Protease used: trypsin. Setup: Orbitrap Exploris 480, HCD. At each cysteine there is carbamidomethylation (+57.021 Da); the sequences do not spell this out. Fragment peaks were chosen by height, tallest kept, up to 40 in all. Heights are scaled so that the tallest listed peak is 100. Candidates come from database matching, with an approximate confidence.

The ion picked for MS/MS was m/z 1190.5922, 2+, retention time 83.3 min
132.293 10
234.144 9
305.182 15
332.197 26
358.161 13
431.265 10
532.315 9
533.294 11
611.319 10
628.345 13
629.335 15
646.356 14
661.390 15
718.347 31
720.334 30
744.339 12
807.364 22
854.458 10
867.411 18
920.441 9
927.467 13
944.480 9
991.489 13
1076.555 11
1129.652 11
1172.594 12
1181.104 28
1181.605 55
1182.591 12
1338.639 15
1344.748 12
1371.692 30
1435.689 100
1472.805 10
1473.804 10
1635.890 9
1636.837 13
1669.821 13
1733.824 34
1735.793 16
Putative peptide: EVELSDAYQ(+0.98)NTGAQLVKEVASK
Chance of being right: 0.80
Not ruled out: EVELSDAYQNTGAQLVKEVASK isolated at M+1 (confidence 0.05)
Organism: Bacteroides intestinalis
Peak annotations (first sequence):
| m/z | ion |
|---|---|
| 234.144 | y2 |
| 305.182 | y3 |
| 533.294 | y5 |
| 661.390 | y6 |
| 1129.652 | y11 |
| 1344.748 | y13 |
| 1473.804 | y14 |
| 1636.837 | y15 |
| 854.458 | y16^2 |
| 1076.555 | y20^2 |
| 358.161 | b3 |
| 744.339 | b7 |
| 1181.605 | prec-18^2 |
Probably mixed in: ALFVTNPSNPPSYALSPETM(+15.99)AR (2+), giving b3 332.197, b4 431.265, b5 532.315, b6 646.356, y6 720.334, y7 807.364, b9 944.480, y9 991.489, y12 1338.639, y13 1435.689, y16 1733.824